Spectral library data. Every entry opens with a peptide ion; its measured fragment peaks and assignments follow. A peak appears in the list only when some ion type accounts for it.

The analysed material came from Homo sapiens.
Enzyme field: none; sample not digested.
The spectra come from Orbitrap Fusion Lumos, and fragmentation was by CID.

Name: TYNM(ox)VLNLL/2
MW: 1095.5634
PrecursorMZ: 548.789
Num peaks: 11
245.185 154 y_2
342.201 56 y_3-NH3
359.228 529 y_3
455.284 120 y_4-NH3
472.312 281 y_4
526.193 42 b_4
625.264 370 b_5
720.340 42 b_6-H2O
738.348 999 b_6
852.392 267 b_7
965.481 235 b_8
Confidence in the match: confident, 99%

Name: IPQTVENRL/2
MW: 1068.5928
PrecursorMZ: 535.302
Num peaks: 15
211.144 22 b_2
402.245 104 y_3
421.231 141 y_7-H2O++
430.235 22 y_7++
440.249 25 b_4
469.756 274 b_8++
478.762 999 y_8++
513.277 28 y_4-H2O
521.306 22 b_5-H2O
531.289 81 y_4
630.357 70 y_5
668.363 28 b_6
731.403 221 y_6
859.462 175 y_7
956.519 23 y_8
Confidence in the match: confident, 99%

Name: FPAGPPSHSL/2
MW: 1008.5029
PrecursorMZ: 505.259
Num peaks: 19
217.133 223 a_2
219.133 177 y_2
226.118 87 int PAG
245.128 364 b_2
316.165 268 b_3
319.168 181 y_6++
345.192 199 a_4
373.186 307 b_4
396.195 192 b_8++
422.719 457 y_9-H2O++
431.724 999 y_9++
439.710 717 b_9++
619.319 291 y_6-H2O
637.329 741 y_6
676.341 329 y_7-H2O
694.351 739 y_7
747.376 365 y_8-H2O
765.388 636 y_8
791.379 424 b_8
Confidence in the match: confident, 99%